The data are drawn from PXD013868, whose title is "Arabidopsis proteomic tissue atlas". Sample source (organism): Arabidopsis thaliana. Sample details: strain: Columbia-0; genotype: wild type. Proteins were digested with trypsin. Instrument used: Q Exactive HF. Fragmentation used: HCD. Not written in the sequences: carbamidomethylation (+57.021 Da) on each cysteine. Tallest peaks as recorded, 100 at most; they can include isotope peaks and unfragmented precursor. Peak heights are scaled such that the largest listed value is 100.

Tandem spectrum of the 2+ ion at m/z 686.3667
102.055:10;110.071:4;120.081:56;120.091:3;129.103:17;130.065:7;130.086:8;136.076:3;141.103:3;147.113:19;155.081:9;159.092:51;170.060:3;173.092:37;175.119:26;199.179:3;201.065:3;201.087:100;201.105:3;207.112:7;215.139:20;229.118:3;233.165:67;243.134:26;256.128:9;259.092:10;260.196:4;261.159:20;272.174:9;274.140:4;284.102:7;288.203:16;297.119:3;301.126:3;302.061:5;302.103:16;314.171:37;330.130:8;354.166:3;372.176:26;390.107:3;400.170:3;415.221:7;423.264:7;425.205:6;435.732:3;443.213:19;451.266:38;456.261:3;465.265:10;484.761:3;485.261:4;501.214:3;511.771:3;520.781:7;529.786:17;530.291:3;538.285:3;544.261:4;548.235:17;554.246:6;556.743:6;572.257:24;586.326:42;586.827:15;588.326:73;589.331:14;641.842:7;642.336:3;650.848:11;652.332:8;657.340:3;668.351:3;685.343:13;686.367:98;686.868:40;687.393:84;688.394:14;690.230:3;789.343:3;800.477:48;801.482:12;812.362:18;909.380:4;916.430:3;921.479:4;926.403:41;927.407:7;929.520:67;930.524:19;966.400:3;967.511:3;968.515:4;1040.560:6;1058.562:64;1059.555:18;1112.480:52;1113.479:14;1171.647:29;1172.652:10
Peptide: AELEEIVHYLR [99%]
Mods: none
Chemical formula: C62H98N16O19
Monoisotopic mass: 1370.7194 Da
Mass error: -0.4 ppm
Cleavages seen: 9 of 10
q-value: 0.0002
Precursor neutral mass: 1370.719 Da
Order not shown by the fragments: I6-V7
Annotation: y1 at 175.119, y2 at 288.203, y3 at 451.266, y4 at 588.326, y6 at 800.477, y7 at 929.520, y7^2+ at 465.265, y8 at 1058.562, y8^2+ at 529.786, y9 at 1171.647, y9^2+ at 586.326, y10^2+ at 650.848, b2 at 201.087, b3 at 314.171, b4 at 443.213, b5 at 572.257, y7-H2O^2+ at 456.261, y8-H2O at 1040.560, y8-H2O^2+ at 520.781, y10-H2O^2+ at 641.842, b4-H2O at 425.205, b5-H2O at 554.246, a2 at 173.092, a4 at 415.221, a5 at 544.261, precursor^2+ at 686.367, int EL-CO at 215.139, int EL at 243.134, int EE at 259.092, int ELE-H2O at 354.166, int ELE at 372.176, int LEEI at 485.261, E immonium at 102.055, H immonium at 110.071, Y immonium at 136.076, y8^2+ M+1 at 530.291, y9^2+ M+1 at 586.827, y4 M+1 at 589.331, precursor^2+ M+1 at 686.868, y6 M+1 at 801.482, y7 M+1 at 930.524, y8 M+1 at 1059.555, y9 M+1 at 1172.652
Apparently also in the isolation window: FLWNCNDYLK, charge 2, m/z 686.82; its peaks: y1 at 147.113, y2 at 260.196, b2 at 261.159, y4 at 538.285, y5 at 652.332, y6 at 812.362, y7 at 926.403, y8 at 1112.480